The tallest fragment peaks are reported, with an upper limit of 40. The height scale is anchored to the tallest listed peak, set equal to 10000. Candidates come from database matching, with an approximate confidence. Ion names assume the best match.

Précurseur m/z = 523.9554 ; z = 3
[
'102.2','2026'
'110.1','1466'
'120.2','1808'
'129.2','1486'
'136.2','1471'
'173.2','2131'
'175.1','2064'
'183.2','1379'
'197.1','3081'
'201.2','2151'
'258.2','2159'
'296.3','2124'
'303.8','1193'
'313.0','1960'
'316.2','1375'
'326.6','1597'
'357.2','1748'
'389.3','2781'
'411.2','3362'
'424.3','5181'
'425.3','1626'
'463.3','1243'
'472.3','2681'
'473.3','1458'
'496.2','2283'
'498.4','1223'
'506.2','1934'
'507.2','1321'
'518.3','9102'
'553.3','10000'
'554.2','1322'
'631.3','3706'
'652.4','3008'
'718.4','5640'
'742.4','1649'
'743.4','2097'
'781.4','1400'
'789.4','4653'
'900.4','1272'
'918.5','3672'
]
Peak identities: 175.1 -> y1, 197.1 -> b2, 296.3 -> b3, 316.2 -> y5²⁺, 389.3 -> y3, 424.3 -> b4, 425.3 -> b4 M+1, 518.3 -> y4, 553.3 -> b5, 554.2 -> b5 M+1, 631.3 -> y5, 652.4 -> b6, 718.4 -> y6, 781.4 -> b7, 789.4 -> y7, 918.5 -> y8
What it could be:
1. [Delta:H(2)C(2)]-LGVQEVEASIETLR: 90%
Mods: an acetaldehyde adduct on the N-terminus
Calculated monoisotopic mass: 1568.8410 Da
Bond coverage: 11 of 13
Order taken from the database: L1-G2, T12-L13

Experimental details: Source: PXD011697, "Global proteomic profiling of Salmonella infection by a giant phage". Source organism: Salmonella phage SPN3US. Sample conditions: material: cells; medium: M9CA medium with glucose. The peptides come from proteins digested with trypsin. The instrument used was Orbitrap Fusion Lumos. MS2 resolution: low (0.5 m/z tolerance).